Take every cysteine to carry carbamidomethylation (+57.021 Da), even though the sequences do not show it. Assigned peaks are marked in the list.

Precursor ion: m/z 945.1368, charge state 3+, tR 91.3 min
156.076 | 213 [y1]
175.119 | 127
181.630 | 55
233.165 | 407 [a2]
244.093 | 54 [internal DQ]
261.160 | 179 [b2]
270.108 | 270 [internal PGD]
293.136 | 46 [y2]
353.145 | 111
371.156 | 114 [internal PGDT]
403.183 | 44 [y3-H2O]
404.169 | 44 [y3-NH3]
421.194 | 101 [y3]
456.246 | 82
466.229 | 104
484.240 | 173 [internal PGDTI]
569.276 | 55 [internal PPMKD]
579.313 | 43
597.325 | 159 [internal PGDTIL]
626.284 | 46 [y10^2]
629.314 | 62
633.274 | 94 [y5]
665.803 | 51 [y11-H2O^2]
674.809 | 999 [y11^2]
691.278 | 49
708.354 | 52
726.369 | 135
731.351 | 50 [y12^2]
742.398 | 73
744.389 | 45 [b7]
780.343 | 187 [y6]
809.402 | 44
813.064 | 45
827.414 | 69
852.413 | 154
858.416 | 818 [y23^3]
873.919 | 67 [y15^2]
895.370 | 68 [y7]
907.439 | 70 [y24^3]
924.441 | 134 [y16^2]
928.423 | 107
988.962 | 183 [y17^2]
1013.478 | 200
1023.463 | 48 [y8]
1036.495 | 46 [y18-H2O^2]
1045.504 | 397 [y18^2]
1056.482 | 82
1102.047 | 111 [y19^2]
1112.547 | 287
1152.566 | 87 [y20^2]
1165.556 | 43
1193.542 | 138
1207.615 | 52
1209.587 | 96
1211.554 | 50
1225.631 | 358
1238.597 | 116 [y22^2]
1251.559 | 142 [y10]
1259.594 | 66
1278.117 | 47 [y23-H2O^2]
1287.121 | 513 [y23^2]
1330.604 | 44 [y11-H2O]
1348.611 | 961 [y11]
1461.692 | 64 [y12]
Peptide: IFPGDTILETGEVIPPMKDFPDQHH
Estimated confidence: 99%
PTMs: none
Precursor neutral mass: 2832.389 Da

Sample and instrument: Species sampled: Cricetulus griseus. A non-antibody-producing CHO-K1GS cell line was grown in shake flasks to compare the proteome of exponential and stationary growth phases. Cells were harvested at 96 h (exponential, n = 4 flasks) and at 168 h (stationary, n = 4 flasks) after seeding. Sample details: strain: CHO-K1GS (non-antibody producing); material: cell pellet; medium: CD FortiCHO with 4 mM L-glutamine; treatment: cycloheximide before harvest; dose: 100 µg/ml for 5 min; time: 96 h (exponential phase). enzyme=trypsin. Instrument = Orbitrap Eclipse; fragmentation = HCD.